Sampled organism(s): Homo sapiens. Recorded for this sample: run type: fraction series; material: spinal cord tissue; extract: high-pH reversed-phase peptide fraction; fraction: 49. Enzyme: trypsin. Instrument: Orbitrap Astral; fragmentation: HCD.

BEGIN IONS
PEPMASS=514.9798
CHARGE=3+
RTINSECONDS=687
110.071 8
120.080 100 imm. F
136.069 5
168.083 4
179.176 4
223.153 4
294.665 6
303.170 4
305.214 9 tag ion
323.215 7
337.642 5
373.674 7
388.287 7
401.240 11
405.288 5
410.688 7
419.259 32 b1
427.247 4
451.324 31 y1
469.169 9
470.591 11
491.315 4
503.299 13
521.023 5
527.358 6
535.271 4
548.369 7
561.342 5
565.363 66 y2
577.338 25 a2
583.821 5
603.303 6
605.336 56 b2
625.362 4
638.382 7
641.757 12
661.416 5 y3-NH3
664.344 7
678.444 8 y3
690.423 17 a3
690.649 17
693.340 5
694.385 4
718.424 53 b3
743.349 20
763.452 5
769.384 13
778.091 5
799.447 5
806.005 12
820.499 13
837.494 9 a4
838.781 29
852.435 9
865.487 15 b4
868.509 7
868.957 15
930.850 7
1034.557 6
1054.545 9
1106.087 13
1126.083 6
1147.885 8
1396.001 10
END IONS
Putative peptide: [TMTpro]-NWLFLNK[TMTpro] [almost certain]
Elemental formula: C62[13C]14H117N13[15N]4O16 | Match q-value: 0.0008 | From protein: Ubiquitin carboxyl-terminal hydrolase 32 (USP32, Q8NFA0) | Protein positions: 148-154 | Neutral mass: 1541.918 Da